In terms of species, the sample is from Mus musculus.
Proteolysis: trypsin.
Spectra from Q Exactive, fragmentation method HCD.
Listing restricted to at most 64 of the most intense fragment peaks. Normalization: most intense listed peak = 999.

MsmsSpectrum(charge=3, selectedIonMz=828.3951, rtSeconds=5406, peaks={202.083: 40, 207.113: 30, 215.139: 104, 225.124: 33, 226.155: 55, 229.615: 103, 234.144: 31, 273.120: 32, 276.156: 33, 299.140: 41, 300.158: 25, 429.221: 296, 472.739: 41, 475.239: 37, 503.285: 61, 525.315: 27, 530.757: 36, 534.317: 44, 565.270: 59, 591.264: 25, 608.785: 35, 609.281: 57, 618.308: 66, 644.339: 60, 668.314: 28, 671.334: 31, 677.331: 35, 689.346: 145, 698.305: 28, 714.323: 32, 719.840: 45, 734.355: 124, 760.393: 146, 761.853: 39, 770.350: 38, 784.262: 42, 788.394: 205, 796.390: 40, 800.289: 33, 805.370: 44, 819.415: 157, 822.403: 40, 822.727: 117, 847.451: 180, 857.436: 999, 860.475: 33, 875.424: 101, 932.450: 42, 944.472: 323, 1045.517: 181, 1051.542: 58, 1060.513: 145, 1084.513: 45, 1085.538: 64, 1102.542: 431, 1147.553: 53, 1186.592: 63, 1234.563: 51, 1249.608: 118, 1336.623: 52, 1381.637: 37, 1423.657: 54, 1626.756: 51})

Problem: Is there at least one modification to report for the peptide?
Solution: No, nothing to report.

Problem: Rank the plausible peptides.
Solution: PKFDSNVSGQSSFGTSPAADNIEK
Posterior probability: 99%

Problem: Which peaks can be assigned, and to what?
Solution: 202.083 internal SN; 226.155 b2; 273.120 internal SGQ; 276.156 y2; 429.221 y8^2; 472.739 y9^2; 503.285 y4; 530.757 b10^2; 565.270 b11-18^2; 608.785 b12-18^2; 609.281 b12-17^2; 618.308 y5; 671.334 y6-18; 689.346 y6; 719.840 b14^2; 760.393 y7; 761.853 b15-17^2; 770.350 b15^2; 788.394 b7; 805.370 b16-17^2; 822.403 precursor-18^3; 822.727 precursor-17^3; 857.436 y8; 875.424 b8; 932.450 b9; 944.472 y9; 1045.517 y10; 1060.513 b10; 1084.513 y11-18; 1102.542 y11; 1147.553 b11; 1234.563 b12; 1249.608 y12; 1336.623 y13; 1381.637 b13; 1423.657 y14; 1626.756 b16

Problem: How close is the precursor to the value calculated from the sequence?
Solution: The deviation from the calculated m/z of 828.3943 is +0.9 ppm.